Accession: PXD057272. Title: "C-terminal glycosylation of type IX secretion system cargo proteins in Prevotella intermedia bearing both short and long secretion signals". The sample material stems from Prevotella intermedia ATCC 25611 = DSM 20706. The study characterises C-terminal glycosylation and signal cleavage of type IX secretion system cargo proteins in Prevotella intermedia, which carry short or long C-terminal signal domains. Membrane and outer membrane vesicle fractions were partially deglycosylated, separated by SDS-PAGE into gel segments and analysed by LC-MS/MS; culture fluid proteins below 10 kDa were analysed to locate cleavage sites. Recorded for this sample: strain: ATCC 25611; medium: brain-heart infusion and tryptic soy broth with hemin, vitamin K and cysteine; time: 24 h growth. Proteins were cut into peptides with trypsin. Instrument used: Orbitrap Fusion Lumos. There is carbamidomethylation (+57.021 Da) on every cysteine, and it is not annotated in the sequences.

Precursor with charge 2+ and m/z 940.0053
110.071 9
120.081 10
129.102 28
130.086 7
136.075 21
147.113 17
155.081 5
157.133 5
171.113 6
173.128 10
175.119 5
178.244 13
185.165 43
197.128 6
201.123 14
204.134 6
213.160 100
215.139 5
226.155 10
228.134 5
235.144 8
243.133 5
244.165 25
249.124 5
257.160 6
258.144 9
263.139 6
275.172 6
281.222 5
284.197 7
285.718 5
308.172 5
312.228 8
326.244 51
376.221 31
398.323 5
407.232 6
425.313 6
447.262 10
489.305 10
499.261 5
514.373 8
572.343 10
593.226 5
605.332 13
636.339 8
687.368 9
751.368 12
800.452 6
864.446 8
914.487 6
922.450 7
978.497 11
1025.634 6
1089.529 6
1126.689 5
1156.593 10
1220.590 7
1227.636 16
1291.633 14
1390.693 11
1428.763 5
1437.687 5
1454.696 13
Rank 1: LVIVYANQNIDM(ox)LTQK
Certainty: 99%
Mods: oxidation on M12; Formula: C83H139N21O26S; Calculated monoisotopic mass: 1877.9921 Da; Precursor error: +2.1 ppm; Intensity explained: 70%; Bond coverage: 13 of 15; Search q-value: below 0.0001; Precursor neutral mass: 1877.996 Da; Order not fixed by the main ion series: L1-V2, N7-Q8
Fragment assignments: 147.113 y1; 275.172 y2; 376.221 y3; 489.305 y4; 636.339 y5; 751.368 y6; 864.446 y7; 978.497 y8; 1220.590 y10; 1291.633 y11; 1454.696 y12; 213.160 b2; 326.244 b3; 425.313 b4; 1390.693 b12; 129.102 y1-18; 130.086 y1-17; 257.160 y2-18; 258.144 y2-17; 572.343 y5-64; 687.368 y6-64; 800.452 y7-64; 1089.529 y9-17; 1156.593 y10-64; 1227.636 y11-64; 185.165 a2; 197.128 internal LT-18; 215.139 internal LT; 228.134 internal NI; 235.144 internal VY-28; 263.139 internal VY; 312.228 internal VIV; 447.262 internal IVYA; 136.075 Y immonium